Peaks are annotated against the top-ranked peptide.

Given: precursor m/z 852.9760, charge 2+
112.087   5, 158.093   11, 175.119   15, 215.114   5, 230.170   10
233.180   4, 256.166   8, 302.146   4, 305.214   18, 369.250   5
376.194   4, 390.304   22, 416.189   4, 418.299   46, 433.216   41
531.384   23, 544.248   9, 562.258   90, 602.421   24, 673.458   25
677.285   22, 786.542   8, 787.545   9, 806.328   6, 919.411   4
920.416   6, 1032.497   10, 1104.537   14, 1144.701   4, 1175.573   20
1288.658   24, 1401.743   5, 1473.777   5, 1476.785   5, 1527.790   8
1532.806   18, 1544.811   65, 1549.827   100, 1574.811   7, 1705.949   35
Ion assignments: 112.087 [R-NH3 immonium] | 158.093 [y1-NH3+] | 175.119 [y1+] | 215.114 [y2-NH3+] | 256.166 [int(LAA)] | 302.146 [y3-NH3+] | 305.214 [intact tag] | 369.250 [int(LAAL)] | 376.194 [y4+] | 390.304 [a1+] | 416.189 [y5-NH3+] | 418.299 [b1+] | 433.216 [y5+] | 531.384 [b2+] | 544.248 [y6-H2O+] | 562.258 [y6+] | 602.421 [b3+] | 673.458 [b4+] | 677.285 [y7+] | 786.542 [b5+] | 806.328 [y8+] | 919.411 [y9+] | 1032.497 [y10+]
Rank 1: (tmtpro)-LLAALLEDEGGSGR
How sure: 0.99
Precursor mass error: -0.2 ppm; Explained intensity: 55%; Protein's organism: Homo sapiens; Precursor neutral mass: 1703.937 Da; Order taken from the database: G11-G13

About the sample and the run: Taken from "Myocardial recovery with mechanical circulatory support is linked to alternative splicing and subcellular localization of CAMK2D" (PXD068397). Sample from Homo sapiens. Protein cleavage by trypsin. The instrument used was Q Exactive HF-X. Multiply charged fragments may be listed at their singly charged m/z, since the data were charge-deconvoluted.